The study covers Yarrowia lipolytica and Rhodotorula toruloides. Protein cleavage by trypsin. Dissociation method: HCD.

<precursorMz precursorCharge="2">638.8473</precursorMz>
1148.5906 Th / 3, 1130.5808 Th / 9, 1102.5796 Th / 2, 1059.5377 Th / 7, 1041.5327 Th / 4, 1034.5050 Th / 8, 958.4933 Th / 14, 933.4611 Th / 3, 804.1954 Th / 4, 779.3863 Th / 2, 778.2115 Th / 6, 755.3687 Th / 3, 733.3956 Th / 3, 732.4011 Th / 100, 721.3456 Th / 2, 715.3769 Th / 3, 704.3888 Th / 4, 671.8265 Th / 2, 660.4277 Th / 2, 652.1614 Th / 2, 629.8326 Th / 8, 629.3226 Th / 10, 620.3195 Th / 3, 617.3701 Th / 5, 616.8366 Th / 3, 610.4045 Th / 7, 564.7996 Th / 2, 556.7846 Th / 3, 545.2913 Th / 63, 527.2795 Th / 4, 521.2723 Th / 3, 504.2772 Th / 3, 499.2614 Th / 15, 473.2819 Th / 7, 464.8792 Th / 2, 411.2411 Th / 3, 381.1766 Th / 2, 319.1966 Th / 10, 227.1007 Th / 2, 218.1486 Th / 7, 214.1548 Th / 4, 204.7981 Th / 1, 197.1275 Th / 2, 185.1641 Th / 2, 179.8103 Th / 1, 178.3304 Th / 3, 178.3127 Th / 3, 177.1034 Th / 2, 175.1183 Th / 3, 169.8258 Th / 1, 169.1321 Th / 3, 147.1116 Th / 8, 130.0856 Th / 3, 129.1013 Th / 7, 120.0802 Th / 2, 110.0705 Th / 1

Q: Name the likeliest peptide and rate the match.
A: RVFTIDPETAK
Match confidence: 0.99
Could also be: -

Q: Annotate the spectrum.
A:
120.0802: immonium F
129.1013: y1-18
130.0856: y1-17
147.1116: y1
218.1486: y2
227.1007: internal-PE
319.1966: y3
521.2723: b9-18(2+)
527.2795: y5-18
545.2913: y5
556.7846: b10-18(2+)
617.3701: b5
629.8326: parent-18(2+)
715.3769: b6-17
732.4011: b6
958.4933: b8
1041.5327: b9-18
1059.5377: b9
1102.5796: y10-18
1130.5808: b10